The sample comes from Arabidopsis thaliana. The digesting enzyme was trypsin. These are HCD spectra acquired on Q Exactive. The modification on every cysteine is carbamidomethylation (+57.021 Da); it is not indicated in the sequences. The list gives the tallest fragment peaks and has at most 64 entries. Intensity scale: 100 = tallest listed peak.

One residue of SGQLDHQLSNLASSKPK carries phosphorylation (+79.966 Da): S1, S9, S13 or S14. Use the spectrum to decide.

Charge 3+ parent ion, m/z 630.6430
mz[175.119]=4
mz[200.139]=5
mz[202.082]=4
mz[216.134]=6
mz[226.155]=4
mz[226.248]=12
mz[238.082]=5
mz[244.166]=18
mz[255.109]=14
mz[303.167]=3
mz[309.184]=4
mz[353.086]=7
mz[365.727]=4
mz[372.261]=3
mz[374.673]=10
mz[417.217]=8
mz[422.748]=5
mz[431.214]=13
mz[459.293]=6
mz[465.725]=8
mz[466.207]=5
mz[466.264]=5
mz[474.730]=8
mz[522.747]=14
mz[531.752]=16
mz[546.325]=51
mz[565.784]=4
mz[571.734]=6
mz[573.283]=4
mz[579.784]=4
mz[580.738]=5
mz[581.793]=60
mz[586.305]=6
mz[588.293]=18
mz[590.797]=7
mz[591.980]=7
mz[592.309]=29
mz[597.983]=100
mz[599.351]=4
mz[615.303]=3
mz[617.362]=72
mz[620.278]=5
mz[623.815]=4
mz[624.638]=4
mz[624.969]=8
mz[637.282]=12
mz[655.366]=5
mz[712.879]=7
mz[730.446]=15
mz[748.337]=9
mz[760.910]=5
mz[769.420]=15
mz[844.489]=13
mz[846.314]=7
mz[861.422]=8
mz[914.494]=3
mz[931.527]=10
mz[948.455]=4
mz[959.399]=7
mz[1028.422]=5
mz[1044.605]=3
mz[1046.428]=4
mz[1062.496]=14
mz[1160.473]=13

The position is S1, as in S(+79.97)GQLDHQLSNLASSKPK. S1, not S9, is consistent with y14^2 at 769.420, y9 at 931.527 and b8 at 959.399. S1, not S13, is consistent with y5 at 546.325, y6 at 617.362 and y14^2 at 769.420. The signal assigned to y5 at 546.325, y6 at 617.362 and y14^2 at 769.420 is compatible with S1 and not with S14.

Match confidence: 0.99
Ion assignments:
  202.082 SN internal
  216.134 SK internal
  226.155 y2-18
  244.166 y2
  255.109 b3-98
  303.167 SSK internal
  309.184 y6^2
  353.086 b3
  365.727 y7^2
  372.261 y3
  374.673 b7-98^2
  422.748 y8^2
  431.214 b8-98^2
  459.293 y4
  466.264 y9^2
  474.730 b9-98^2
  531.752 b10-98^2
  546.325 y5
  571.734 b10-18^2
  580.738 b10^2
  588.293 b11-98^2
  597.983 precursor-98^3
  599.351 y6-18
  617.362 y6
  620.278 b6-98
  623.815 b12-98^2
  624.638 precursor-18^3
  624.969 precursor-17^3
  637.282 b11^2
  655.366 y12^2
  712.879 y13^2
  730.446 y7
  748.337 b7-98
  760.910 y14-17^2
  769.420 y14^2
  844.489 y8
  846.314 b7
  861.422 b8-98
  914.494 y9-17
  931.527 y9
  948.455 b9-98
  959.399 b8
  1028.422 b9-18
  1044.605 y10
  1046.428 b9
  1062.496 b10-98
  1160.473 b10